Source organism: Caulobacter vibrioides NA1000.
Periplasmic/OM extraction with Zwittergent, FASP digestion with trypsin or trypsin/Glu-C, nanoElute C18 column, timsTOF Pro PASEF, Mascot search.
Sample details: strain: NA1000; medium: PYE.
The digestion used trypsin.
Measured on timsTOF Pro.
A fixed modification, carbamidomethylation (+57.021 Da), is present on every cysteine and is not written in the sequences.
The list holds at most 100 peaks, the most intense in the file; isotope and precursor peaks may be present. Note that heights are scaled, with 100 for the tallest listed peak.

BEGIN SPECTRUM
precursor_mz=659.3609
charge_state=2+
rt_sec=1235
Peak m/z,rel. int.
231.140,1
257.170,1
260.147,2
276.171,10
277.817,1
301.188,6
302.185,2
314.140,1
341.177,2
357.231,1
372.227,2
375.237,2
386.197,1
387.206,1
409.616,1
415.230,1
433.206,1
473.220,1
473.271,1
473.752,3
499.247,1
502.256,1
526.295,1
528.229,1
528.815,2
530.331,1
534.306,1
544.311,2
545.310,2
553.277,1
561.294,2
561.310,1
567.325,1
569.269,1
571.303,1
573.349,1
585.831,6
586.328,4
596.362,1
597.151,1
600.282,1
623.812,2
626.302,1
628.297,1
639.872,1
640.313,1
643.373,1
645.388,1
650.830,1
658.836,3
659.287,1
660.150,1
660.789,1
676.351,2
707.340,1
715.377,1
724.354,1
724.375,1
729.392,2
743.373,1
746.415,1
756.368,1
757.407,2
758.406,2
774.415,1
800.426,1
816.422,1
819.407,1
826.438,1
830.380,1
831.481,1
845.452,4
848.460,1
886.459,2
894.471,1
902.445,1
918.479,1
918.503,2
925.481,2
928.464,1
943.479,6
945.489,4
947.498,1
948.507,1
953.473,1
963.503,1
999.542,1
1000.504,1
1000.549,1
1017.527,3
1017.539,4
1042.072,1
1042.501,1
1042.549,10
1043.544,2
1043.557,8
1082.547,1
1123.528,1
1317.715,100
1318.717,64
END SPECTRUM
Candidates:
1. FKVGENVATAPGK (confidence 0.99)
Modified residues: none
Elemental formula: C59H96N16O18
Monoisotopic mass: 1316.7089 Da
Precursor mass error: -1.2 ppm
Matched intensity: 76%
Bond coverage: 10 of 12
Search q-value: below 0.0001
Source protein: Poly(3-hydroxyalkanoate) polymerase (CCNA_01444, A0A0H3C9D4)
Species: Caulobacter vibrioides
Observed mass: 1316.707 Da
Peak labels: y3+ = 301.188; y4+ = 372.227; y5+ = 473.271; y6+ = 544.311; y7+ = 643.373; y8+ = 757.407; y9+ = 886.459; y10+ = 943.479; y11+ = 1042.549; y12++ = 585.831; b2+ = 276.171; b3+ = 375.237; b5+ = 561.294; b7+ = 774.415; b8+ = 845.452; b9++ = 473.752; b10+ = 1017.539; y6-H2O+ = 526.295; y10-H2O+ = 925.481; b3-H2O+ = 357.231; b4-NH3+ = 415.230; b10-H2O+ = 999.542; b10-NH3+ = 1000.504; a7+ = 746.415; precursor+ = 1317.715; y12++ 13C = 586.328; b10-H2O+ 13C = 1000.549; y11+ 13C = 1043.544; y11+ 13C = 1043.557; precursor+ 13C = 1318.717